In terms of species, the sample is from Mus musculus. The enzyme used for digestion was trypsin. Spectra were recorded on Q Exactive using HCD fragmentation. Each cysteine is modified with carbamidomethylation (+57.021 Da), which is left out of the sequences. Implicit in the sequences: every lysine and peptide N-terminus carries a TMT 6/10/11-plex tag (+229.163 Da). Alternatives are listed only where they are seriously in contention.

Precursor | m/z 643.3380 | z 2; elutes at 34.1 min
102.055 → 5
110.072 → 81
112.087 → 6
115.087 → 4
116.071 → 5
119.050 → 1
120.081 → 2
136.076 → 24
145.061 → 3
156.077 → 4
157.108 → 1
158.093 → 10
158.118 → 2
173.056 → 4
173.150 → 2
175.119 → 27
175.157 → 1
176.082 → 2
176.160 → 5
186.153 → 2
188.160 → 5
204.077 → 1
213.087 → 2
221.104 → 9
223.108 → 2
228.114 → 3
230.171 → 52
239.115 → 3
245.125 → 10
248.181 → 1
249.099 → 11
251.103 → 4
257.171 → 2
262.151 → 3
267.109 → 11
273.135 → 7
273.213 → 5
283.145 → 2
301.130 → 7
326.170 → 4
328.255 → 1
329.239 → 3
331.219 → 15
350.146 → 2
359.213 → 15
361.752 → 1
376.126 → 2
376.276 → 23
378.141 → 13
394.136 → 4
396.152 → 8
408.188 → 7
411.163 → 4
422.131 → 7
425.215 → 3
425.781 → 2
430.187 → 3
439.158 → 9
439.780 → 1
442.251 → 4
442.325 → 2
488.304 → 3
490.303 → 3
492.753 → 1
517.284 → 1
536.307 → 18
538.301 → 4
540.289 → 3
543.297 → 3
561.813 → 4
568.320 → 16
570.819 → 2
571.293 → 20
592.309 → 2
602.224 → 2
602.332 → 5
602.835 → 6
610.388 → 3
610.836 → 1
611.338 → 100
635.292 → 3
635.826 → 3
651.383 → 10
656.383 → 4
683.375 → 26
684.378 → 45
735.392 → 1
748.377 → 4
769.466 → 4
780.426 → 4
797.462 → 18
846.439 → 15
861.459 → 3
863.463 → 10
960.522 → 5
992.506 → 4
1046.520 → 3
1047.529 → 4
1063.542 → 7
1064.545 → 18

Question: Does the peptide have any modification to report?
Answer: Yes. What should be reported: oxidation on M2.

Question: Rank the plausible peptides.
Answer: EM(ox)ELIYSR
Conf.: 99%

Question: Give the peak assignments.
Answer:
- 611.338: p-CH4SO++
- 230.171: tag ion
- 684.378: b4-CH4SO
- 175.119: y1
- 136.076: imm Y
- 571.293: b3-CH4SO
- 797.462: b5-CH4SO
- 331.219: a1
- 359.213: b1
- 245.125: y2-NH3
- 863.463: y7-CH4SO
- 651.383: y5
- 158.093: y1-NH3
- 408.188: y3-NH3
- 112.087: imm R-NH3
- 102.055: imm E
- 960.522: b6-CH4SO
- 442.251: b2-CH4SO
- 538.301: y4
- 748.377: b4
- 780.426: y6
- 635.292: b3
- 425.215: y3
- 262.151: y2
- 861.459: b5
- 157.108: y1-H2O